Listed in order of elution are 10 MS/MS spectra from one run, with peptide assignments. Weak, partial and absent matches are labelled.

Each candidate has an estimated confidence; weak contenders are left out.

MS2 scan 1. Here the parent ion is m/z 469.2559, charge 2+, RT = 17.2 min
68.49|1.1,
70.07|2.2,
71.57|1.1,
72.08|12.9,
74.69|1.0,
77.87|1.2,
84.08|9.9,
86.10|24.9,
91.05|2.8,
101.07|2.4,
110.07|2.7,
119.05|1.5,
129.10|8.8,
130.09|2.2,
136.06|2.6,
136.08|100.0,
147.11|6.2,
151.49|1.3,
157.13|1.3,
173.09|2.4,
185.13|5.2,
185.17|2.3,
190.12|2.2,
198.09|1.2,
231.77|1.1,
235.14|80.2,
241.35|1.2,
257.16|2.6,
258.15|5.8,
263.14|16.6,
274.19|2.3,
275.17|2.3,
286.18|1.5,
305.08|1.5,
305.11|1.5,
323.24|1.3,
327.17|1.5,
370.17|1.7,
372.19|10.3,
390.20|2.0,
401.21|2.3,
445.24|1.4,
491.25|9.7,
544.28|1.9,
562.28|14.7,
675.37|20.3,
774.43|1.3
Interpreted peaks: y1 at 147.11 | y2 at 275.17 | y3 at 390.20 | y4 at 491.25 | y5 at 562.28 | y6 at 675.37 | y7 at 774.43 | b2 at 263.14 | y1-H2O at 129.10 | y1-NH3 at 130.09 | y2-H2O at 257.16 | y2-NH3 at 258.15 | y3-H2O at 372.19 | y5-H2O at 544.28 | a2 at 235.14 | int IA-CO at 157.13 | int AT at 173.09 | int IA at 185.13 | int IAT at 286.18 | Imm-V at 72.08 | Imm-K-NH3 at 84.08 | Imm-L/I at 86.10 | Imm-Q at 101.07 | Imm-Y at 136.08
Matches: {"YVIATS[+27.9949]QK": "probable, 90%"}
Molecular formula: C42H68N10O14; Mass error: +6.0 ppm; Intensity explained: 90%

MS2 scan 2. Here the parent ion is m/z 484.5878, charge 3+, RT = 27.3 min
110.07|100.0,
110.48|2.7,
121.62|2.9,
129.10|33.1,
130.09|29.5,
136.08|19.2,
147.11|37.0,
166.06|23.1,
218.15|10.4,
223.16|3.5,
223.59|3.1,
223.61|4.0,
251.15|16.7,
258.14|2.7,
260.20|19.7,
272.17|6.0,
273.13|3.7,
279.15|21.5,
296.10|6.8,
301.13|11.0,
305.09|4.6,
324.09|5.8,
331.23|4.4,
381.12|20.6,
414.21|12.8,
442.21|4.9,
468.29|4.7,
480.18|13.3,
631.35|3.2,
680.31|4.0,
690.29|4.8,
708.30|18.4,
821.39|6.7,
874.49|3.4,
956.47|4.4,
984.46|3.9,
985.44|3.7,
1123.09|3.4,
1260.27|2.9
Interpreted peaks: y1 at 147.11 | y2 at 218.15 | y3 at 331.23 | y4 at 468.29 | y5 at 631.35 | b1 at 166.06 | b2 at 279.15 | b3 at 442.21 | b5 at 708.30 | b6 at 821.39 | b7 at 984.46 | y1-H2O at 129.10 | y1-NH3 at 130.09 | b5-H2O at 690.29 | a2 at 251.15 | a3 at 414.21 | int YH-CO at 273.13 | int YH at 301.13 | Imm-H at 110.07 | Imm-Y at 136.08
Matches: {"[+27.9949]-HLYHELYHLAK": "probable, 85%"}
Molecular formula: C69H98N18O17; Mass error: +4.0 ppm; Intensity explained: 76%; Source protein: Ribosomal protein L19 (SMACR_12706, A0A8S8ZZE1)

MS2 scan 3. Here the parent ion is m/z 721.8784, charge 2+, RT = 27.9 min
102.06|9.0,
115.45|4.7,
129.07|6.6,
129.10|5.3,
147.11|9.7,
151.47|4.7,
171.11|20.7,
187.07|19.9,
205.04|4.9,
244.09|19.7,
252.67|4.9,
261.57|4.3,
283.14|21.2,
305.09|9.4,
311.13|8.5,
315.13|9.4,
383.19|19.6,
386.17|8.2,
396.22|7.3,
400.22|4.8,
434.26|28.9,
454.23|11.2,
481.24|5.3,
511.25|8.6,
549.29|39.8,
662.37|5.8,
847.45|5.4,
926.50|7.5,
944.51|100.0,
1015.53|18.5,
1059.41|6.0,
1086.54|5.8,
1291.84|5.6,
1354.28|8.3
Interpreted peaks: y1 at 147.11 | y4 at 434.26 | y5 at 549.29 | y6 at 662.37 | y8 at 847.45 | y9 at 944.51 | y10 at 1015.53 | b2 at 171.11 | y1-H2O at 129.10 | y9-H2O at 926.50 | b6-H2O at 481.24 | int GA at 129.07 | int GE at 187.07 | int GEG at 244.09 | int PGQ at 283.14 | int GEGA at 315.13 | int PGQI at 396.22 | Imm-E at 102.06
Matches: {"LGEGAAPGQIN[+0.9840]SSLK": "confident, 99%"}
Molecular formula: C61H103N17O23; Mass error: +0.7 ppm; Intensity explained: 74%; Source protein: Eukaryotic translation initiation factor 6 (spd3, A0A8S8ZJT0)

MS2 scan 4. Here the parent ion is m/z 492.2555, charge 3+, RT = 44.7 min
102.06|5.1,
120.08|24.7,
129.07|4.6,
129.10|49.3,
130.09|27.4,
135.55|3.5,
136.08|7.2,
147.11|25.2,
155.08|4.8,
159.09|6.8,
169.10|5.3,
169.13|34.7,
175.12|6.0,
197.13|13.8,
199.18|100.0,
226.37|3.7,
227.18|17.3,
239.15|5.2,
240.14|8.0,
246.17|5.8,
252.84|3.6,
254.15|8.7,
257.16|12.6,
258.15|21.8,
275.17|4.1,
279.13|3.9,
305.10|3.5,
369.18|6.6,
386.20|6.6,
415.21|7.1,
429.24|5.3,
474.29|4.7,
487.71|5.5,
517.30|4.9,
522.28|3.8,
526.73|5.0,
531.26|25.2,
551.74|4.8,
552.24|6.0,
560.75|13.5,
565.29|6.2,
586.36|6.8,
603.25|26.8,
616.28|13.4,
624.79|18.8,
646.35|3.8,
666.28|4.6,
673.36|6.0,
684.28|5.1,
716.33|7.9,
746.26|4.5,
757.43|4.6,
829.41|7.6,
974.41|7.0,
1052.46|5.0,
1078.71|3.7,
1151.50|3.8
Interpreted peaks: y1 at 147.11 | y2 at 275.17 | y4 at 517.30 | y5 at 646.35 | y9 at 1052.46 | y9++ at 526.73 | y10 at 1151.50 | y11++ at 624.79 | b2 at 227.18 | b8 at 829.41 | y1-H2O at 129.10 | y1-NH3 at 130.09 | y2-H2O at 257.16 | y2-NH3 at 258.15 | y3-H2O at 386.20 | y11-NH3++ at 616.28 | a2 at 199.18 | int GP at 155.08 | int PV-CO at 169.13 | int PV at 197.13 | int PVG at 254.15 | int PVGPVD[+37.9469] at 603.25 | Imm-E at 102.06
Matches: {"ILPVGPVDEIEQK with a calcium ion in place of two protons (+37.947 Da) (unlocalised)": "probable, 90%"}
Source protein: Malate dehydrogenase (SMACR_08400, A0A8S8ZBS2)

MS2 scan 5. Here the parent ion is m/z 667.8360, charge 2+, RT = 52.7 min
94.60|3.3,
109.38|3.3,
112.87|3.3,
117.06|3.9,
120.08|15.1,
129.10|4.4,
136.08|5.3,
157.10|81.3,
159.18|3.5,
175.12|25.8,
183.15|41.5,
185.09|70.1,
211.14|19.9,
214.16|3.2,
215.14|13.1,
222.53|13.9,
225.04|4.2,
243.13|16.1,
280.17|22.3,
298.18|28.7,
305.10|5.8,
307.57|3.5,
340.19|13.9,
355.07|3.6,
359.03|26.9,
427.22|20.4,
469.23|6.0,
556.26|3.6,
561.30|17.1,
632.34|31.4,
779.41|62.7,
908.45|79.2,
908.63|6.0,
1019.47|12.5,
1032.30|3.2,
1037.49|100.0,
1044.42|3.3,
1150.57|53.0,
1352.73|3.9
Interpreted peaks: y1 at 175.12 | y4 at 561.30 | y5 at 632.34 | y6 at 779.41 | y7 at 908.45 | y8 at 1037.49 | y9 at 1150.57 | b2 at 185.09 | b3 at 298.18 | b4 at 427.22 | b5 at 556.26 | y8-H2O at 1019.47 | b3-H2O at 280.17 | a2 at 157.10 | int PL-CO at 183.15 | int PL at 211.14 | int TL at 215.14 | int LE at 243.13 | int PLE at 340.19 | int PLEE at 469.23 | Imm-F at 120.08
Matches: {"SPLEEFAD[+57.0215]TLR": "likely, 70%"}

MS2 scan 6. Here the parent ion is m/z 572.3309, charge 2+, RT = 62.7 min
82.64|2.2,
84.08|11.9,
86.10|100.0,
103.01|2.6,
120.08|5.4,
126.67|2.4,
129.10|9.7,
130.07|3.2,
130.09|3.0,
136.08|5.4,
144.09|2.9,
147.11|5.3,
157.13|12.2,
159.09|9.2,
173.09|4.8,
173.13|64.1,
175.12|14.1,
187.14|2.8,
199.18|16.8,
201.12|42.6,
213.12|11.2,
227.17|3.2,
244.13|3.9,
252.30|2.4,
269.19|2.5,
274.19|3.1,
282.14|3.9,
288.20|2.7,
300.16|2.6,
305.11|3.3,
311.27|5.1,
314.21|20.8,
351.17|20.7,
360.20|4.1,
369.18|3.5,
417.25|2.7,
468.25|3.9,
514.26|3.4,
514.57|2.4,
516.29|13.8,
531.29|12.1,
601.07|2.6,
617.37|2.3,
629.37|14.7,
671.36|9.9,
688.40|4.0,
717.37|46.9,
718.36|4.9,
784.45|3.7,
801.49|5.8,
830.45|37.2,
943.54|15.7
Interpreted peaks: y1 at 175.12 | y3 at 417.25 | y4 at 531.29 | y5 at 717.37 | y6 at 830.45 | y7 at 943.54 | b2 at 201.12 | b3 at 314.21 | y4-NH3 at 514.26 | a2 at 173.13 | int LI-CO at 199.18 | int LI at 227.17 | Imm-L/I at 86.10 | Imm-W at 159.09
Matches: {"SLIIWNLT[+27.9949]R": "probable, 85%"}
Molecular formula: C53H86N14O14; Mass error: +2.1 ppm; Intensity explained: 65%; Source protein: Guanine nucleotide-binding protein subunit beta-like protein (SMACR_07639, A0A8S9A073)

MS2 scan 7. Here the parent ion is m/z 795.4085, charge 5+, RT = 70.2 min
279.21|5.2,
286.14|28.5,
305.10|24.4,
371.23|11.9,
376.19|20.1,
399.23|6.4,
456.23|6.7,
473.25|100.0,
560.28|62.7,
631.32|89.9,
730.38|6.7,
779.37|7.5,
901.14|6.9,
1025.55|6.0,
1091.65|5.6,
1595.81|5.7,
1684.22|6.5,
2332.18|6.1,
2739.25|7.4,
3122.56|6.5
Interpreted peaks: y4 at 376.19 | y5 at 473.25 | y6 at 560.28 | y7 at 631.32 | y8 at 730.38 | y30++ at 1595.81 | b3 at 286.14 | b4 at 399.23 | b10 at 1025.55 | a4 at 371.23
Matches: {"LGDIGKPTGWYLSEFAHPYDVLHSASVSLTVASPSGGR with an M+1 precursor": "possible, 60%"}

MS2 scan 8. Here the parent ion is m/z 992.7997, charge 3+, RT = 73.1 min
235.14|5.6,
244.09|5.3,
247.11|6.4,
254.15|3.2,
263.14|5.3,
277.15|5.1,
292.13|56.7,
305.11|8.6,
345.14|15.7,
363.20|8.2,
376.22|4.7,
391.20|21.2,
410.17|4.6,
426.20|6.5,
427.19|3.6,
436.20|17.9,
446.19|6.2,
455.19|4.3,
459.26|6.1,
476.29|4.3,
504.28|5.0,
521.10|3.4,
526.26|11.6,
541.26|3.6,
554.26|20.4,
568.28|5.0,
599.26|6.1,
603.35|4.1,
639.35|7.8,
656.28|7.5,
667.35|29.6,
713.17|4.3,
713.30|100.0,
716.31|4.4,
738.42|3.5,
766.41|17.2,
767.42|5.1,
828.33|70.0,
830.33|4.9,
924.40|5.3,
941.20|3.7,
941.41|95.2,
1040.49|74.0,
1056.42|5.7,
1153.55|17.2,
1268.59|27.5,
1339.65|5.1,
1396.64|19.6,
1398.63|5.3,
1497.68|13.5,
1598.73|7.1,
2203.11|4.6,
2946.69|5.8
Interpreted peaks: y3 at 436.20 | y4 at 599.26 | y5 at 656.28 | y6 at 713.30 | y7 at 828.33 | y8 at 941.41 | y9 at 1040.49 | y10 at 1153.55 | y11 at 1268.59 | y12 at 1339.65 | y13 at 1396.64 | y14 at 1497.68 | y15 at 1598.73 | b3 at 292.13 | b4 at 391.20 | b5 at 554.26 | b6 at 667.35 | b7 at 766.41 | y8-NH3 at 924.40 | y10-H2O++ at 568.28 | a4 at 363.20 | a5 at 526.26 | a7 at 738.42 | int YV-CO at 235.14 | int GAD at 244.09 | int YV at 263.14 | int YL at 277.15 | int TGAD at 345.14 | int VYL at 376.22 | int YVY at 426.20
Matches: {"GAYVYLVSDASSYTTGADIVIDGGYTC[+57.0215]R with an M+2 precursor": "confident, 99%"}
Molecular formula: C130H196N32O46S; Intensity explained: 86%; Source protein: L-xylulose reductase (SMACR_05842, A0A8S8ZL83)

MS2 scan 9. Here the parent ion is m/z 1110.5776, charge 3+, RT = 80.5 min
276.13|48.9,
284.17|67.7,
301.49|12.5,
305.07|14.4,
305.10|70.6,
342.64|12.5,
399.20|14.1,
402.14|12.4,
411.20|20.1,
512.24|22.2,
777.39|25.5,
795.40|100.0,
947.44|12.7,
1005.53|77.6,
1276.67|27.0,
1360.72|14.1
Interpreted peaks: y2 at 284.17 | y3 at 399.20 | y7 at 795.40 | y9 at 1005.53 | y12 at 1276.67 | b3 at 276.13 | y7-H2O at 777.39 | int PIGEN[+0.9840] at 512.24
Matches: {"AGFYAENLLLYTQQAQLEGTLPLPIGEN[+0.9840]HK": "possible, 60%"}

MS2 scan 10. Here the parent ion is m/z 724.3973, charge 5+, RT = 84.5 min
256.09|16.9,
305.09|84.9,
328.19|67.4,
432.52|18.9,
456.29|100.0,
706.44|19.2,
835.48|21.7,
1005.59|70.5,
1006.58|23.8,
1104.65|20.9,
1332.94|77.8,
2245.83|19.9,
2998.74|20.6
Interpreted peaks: y4 at 456.29 | y6 at 706.44 | y7 at 835.48 | y9 at 1005.59 | y10 at 1104.65 | b3 at 328.19
Matches: {"VLDIGSGSGYLTHVIAELVGSEGGTVVGLEHIPALR with an M+2 precursor": "possible, 60%"}

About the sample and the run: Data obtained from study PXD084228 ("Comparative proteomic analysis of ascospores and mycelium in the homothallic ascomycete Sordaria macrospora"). The sample material stems from Sordaria macrospora. Mycelium (liquid SWG, 4 days) or ascospores (solid SWG, 9-12 days) ground in liquid nitrogen, lysed; 12% SDS-PAGE lanes cut into 6 slices, in-gel digestion, C18 STAGE tips; nanoLC C18 on Q Exactive HF, data-dependent top-10 HCD. Conditions of this sample: genotype: wild type; medium: SWG medium. Peptides were generated by digestion with trypsin. The fragmentation method was HCD, and the measurements were made on Q Exactive HF.